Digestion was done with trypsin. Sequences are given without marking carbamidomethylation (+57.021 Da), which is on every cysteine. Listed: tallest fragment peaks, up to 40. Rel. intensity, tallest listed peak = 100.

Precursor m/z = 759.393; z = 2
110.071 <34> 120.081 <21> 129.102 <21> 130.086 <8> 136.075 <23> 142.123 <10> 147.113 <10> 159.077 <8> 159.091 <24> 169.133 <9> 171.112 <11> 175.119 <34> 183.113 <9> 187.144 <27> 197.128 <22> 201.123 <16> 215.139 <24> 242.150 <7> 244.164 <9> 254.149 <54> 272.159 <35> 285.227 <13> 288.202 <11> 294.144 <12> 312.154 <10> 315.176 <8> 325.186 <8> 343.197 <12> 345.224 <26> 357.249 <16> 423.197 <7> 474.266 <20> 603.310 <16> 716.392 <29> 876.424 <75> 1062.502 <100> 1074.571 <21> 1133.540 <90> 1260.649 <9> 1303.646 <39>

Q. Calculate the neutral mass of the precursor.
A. 1516.771 Da = 2 × (m/z − 1.00728).

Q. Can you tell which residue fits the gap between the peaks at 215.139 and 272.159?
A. With a residue mass of 57.021, glycine (G) matches the gap of 57.020.

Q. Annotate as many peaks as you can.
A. 175.12 y1 +R, 288.20 y2 +L, 345.22 y3 +G, 474.27 y4 +E, 603.31 y5 +E, 716.39 y6 +L, 876.42 y7 +C, 1062.50 y8 +W, 1133.54 y9 +A, 1303.65 y11 +GL, 215.14 b2 +LT, 272.16 b3 +G, 197.13 b2-H2O, 254.15 b3-H2O, 187.14 a2, 244.16 a3, 159.08 int(TG), 171.11 int(GL), 242.15 int(GLA), 343.20 int(TGLA), 159.09 immonium W

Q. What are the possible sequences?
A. LTGLAWCLEEGLR [99%]

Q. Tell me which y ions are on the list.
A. y1, y2, y3, y4, y5, y6, y7, y8, y9 and y11.

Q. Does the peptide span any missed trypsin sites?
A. Missed cleavages: none.

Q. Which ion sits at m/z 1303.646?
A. The peak at m/z 1303.646 is y11: the last 11 residues (GLAWCLEEGLR), charge 1+.